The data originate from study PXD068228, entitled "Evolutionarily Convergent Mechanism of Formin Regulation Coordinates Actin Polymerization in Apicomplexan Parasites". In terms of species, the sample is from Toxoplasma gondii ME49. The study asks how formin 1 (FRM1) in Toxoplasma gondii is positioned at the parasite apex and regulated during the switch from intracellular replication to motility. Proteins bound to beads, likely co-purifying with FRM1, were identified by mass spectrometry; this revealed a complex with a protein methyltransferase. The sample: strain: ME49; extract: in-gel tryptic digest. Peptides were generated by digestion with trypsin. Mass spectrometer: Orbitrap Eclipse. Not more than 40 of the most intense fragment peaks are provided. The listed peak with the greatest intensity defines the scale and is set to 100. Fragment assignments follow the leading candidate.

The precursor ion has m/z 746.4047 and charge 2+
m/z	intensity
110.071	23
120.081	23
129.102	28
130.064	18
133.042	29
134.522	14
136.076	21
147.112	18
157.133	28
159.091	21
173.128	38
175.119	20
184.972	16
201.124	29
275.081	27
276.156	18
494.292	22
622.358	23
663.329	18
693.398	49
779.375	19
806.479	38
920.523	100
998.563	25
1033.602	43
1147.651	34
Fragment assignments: 147.112 [y1 +K]; 494.292 [y4 +AYL]; 622.358 [y5 +Q]; 693.398 [y6 +A]; 806.479 [y7 +L]; 920.523 [y8 +N]; 1033.602 [y9 +L]; 1147.651 [y10 +N]; 129.102 [y1-H2O]; 157.133 [a2]; 275.081 [internal C[Carbamidomethyl]N]; 133.042 [immonium C(cam)]; 136.076 [immonium Y]
Peptide call: LAC[Carbamidomethyl]NLNLAQAYLK
Confidence: 99%
Elemental formula: C66H110N18O19S
Explained intensity: 62%
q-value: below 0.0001
From protein: Tetratricopeptide repeat-containing protein (TGME49_294898, A0A125YRM8)
Measured neutral mass: 1490.795 Da